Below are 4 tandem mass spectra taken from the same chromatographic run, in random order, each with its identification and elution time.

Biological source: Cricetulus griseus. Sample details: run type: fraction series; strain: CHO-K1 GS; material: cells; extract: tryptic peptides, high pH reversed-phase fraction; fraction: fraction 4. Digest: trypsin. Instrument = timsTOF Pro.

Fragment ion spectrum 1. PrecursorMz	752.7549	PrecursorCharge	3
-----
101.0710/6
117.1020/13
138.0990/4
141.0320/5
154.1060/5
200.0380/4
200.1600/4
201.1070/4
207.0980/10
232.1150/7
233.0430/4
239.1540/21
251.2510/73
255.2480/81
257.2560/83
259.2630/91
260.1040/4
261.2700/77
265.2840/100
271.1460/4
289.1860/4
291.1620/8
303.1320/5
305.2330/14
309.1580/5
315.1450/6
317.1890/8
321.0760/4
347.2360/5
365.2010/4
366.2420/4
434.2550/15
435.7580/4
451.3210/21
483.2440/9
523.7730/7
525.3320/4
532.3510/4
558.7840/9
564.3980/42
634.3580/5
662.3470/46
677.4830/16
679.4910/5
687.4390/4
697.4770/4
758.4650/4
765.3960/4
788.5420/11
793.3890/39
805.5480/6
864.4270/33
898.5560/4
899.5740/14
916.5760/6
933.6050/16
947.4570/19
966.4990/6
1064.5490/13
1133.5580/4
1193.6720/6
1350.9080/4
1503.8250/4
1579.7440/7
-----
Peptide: [+304.2071]-EPMMATVC[+57.0215]VQQLLK[+304.2071]
Posterior probability: 99%
Close rivals: none in contention
Matched peaks: 101.07 (immonium Q), 434.26 (b1), 451.32 (y1), 564.40 (y2), 634.36 (a3), 662.35 (b3), 677.48 (y3), 765.40 (a4), 793.39 (b4), 805.55 (y4), 864.43 (b5), 916.58 (y5-NH3), 933.61 (y5), 947.46 (b6-H2O), 1064.55 (b7), 1579.74 (b11)
RT (min): 147.5

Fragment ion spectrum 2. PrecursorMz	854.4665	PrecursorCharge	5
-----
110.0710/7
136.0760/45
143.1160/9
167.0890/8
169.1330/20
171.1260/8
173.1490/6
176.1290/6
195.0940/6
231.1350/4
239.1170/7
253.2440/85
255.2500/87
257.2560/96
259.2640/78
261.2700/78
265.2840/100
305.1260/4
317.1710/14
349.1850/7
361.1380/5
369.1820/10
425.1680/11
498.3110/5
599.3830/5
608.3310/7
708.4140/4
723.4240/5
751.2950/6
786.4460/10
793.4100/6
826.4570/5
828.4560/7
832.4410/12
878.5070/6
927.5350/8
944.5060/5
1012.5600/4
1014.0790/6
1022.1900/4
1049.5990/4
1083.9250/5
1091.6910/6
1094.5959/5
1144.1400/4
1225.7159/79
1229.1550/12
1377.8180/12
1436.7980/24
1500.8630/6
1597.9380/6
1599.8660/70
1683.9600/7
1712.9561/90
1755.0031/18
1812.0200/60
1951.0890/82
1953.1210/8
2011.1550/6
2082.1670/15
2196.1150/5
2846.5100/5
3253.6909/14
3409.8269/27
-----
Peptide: [+304.2071]-MDLEK[+304.2071]PNYIVPDYMPVVYDK[+304.2071]LPQPPTHR
Posterior probability: 99%
Close rivals: none in contention
Matched peaks: 110.07 (immonium H), 136.08 (immonium Y), 793.41 (b4), 828.46 (y11++), 832.44 (y7), 927.54 (y13++), 1012.56 (b12++), 1225.72 (b5), 1229.16 (y18++), 1377.82 (y9), 1436.80 (b7), 1599.87 (b8), 1712.96 (b9), 1755.00 (y12), 1812.02 (b10), 1951.09 (y14), 2082.17 (y15)
RT (min): 146.8

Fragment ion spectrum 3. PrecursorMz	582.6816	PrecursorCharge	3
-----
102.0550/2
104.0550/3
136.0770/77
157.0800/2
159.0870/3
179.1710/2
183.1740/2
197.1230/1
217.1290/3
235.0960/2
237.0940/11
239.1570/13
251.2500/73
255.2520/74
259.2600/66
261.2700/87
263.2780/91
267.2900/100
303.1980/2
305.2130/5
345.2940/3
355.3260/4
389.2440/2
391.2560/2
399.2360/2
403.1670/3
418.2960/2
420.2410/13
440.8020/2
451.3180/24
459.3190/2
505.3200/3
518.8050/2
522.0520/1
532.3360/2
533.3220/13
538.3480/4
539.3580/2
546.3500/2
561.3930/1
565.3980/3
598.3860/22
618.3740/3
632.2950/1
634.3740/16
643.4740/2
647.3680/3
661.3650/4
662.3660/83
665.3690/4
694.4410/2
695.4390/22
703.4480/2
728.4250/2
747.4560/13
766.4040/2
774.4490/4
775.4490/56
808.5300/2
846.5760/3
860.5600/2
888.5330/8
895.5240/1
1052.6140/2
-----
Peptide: [+304.2071]-DIELLYPFK[+304.2071]
Posterior probability: 99%
Close rivals: none in contention
Matched peaks: 102.06 (immonium E), 136.08 (immonium Y), 305.21 (whole tag), 420.24 (b1), 451.32 (y1), 533.32 (b2), 598.39 (y2), 634.37 (a3), 662.37 (b3), 695.44 (y3), 747.46 (a4), 775.45 (b4), 888.53 (b5)
RT (min): 151.9

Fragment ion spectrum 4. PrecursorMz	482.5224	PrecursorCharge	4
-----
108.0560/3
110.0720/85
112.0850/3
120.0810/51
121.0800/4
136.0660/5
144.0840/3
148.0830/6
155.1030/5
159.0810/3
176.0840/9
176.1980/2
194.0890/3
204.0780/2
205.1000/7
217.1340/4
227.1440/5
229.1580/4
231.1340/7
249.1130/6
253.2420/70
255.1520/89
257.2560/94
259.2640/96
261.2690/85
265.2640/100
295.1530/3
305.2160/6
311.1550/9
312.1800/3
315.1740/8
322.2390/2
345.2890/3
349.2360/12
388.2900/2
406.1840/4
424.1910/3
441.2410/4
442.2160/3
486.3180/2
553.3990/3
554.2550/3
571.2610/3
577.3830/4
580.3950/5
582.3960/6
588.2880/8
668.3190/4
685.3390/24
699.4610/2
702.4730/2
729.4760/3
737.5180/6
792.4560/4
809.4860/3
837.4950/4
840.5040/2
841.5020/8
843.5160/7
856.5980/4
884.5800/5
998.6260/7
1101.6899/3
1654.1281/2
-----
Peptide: [+304.2071]-K[+304.2071]FNMIPFEHR
Posterior probability: 90%
Close rivals: none in contention
Matched peaks: 110.07 (immonium H), 120.08 (immonium F), 295.15 (y2-NH3), 305.22 (whole tag), 312.18 (y2), 424.19 (y3-NH3), 571.26 (y4-NH3), 588.29 (y4), 668.32 (y5-NH3), 685.34 (y5), 737.52 (b1), 856.60 (a2), 884.58 (b2), 998.63 (b3)
RT (min): 98.3